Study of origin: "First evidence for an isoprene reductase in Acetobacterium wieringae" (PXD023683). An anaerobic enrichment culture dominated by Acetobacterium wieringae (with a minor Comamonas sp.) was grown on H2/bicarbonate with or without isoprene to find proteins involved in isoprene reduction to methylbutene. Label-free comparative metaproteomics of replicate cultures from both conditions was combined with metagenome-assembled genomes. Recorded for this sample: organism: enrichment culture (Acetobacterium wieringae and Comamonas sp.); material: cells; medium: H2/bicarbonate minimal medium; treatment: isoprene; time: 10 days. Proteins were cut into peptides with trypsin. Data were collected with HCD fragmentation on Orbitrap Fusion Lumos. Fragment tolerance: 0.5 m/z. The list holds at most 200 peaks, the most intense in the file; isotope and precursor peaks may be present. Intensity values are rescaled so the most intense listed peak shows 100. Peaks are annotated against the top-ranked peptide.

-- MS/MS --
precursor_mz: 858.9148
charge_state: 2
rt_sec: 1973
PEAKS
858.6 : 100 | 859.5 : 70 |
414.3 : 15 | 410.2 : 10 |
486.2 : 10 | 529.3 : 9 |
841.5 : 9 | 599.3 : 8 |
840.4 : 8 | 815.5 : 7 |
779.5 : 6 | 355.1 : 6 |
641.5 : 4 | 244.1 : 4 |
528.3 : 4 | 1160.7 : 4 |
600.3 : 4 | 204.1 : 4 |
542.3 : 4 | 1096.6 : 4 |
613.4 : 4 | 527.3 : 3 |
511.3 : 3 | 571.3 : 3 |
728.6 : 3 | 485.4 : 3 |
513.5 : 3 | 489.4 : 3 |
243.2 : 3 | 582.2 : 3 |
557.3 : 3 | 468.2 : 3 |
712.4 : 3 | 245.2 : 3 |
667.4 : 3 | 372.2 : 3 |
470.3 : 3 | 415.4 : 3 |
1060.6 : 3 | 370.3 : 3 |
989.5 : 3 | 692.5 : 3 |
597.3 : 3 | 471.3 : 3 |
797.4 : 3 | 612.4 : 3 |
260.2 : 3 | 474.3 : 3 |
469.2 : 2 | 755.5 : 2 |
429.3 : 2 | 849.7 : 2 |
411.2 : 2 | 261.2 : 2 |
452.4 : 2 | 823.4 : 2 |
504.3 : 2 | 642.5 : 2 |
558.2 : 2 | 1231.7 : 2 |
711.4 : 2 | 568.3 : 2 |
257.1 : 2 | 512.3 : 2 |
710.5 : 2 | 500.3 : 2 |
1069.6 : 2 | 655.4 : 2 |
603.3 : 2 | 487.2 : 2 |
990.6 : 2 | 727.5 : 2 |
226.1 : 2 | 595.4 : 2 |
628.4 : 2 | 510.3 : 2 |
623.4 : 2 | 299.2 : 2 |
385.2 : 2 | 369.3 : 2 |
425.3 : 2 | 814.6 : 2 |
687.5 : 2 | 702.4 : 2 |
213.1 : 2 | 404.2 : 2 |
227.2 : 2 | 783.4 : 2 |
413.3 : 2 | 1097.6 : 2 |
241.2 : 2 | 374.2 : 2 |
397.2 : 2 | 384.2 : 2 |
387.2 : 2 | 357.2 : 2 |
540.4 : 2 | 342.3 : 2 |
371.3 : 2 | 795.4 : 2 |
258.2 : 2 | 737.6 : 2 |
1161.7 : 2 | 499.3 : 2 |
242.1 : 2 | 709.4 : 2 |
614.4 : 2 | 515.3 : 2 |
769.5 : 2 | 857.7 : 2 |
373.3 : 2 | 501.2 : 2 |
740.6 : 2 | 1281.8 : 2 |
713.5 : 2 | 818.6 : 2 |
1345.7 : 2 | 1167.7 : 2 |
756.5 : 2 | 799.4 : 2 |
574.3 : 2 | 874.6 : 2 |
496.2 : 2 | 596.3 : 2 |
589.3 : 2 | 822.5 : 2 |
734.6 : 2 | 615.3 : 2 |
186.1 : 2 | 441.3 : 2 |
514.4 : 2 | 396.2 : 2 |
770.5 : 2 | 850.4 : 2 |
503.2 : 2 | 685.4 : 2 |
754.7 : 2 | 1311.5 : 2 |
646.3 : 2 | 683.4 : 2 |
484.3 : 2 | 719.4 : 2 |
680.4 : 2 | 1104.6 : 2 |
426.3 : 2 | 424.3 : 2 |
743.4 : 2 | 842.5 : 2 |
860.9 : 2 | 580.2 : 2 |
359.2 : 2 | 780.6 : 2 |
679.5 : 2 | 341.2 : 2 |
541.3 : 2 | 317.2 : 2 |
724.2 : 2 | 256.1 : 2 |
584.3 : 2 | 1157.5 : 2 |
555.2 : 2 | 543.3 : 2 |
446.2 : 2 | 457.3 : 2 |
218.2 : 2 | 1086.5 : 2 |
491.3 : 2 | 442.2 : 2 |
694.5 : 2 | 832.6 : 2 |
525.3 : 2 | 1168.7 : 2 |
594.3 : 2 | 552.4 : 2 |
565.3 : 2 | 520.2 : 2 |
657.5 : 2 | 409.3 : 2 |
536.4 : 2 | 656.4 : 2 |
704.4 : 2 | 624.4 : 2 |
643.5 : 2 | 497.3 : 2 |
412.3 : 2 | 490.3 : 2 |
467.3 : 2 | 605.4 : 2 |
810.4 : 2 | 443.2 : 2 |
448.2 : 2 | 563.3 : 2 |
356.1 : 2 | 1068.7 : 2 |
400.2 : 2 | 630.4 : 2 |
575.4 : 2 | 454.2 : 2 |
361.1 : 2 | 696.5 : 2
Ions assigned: 414.3 (y4), 486.2 (b4), 529.3 (y5), 815.5 (b8), 355.1 (b3-NH3), 244.1 (b2), 1160.7 (y11), 204.1 (y2), 557.3 (b5), 468.2 (b4-H2O), 372.2 (b3), 415.4 (y4 13C), 989.5 (y9), 597.3 (b6-NH3), 797.4 (b8-H2O), 755.5 (y7), 642.5 (y6), 1231.7 (y12), 487.2 (b4 13C), 1161.7 (y11 13C), 1345.7 (y13), 317.2 (y3), 356.1 (b3-NH3 13C)
Best hit: DQQNAGNSM[Oxidation]IIDPLGK
Estimated confidence: almost certain, 99%
Mods: oxidation on M9; Elemental formula: C70H117N21O27S; Monoisotopic mass: 1715.8148 Da; Error: +0.1 ppm; Bonds covered: 12 of 15; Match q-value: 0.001; Stretches of unproven order: D1-Q2, G6-N7, G15-K16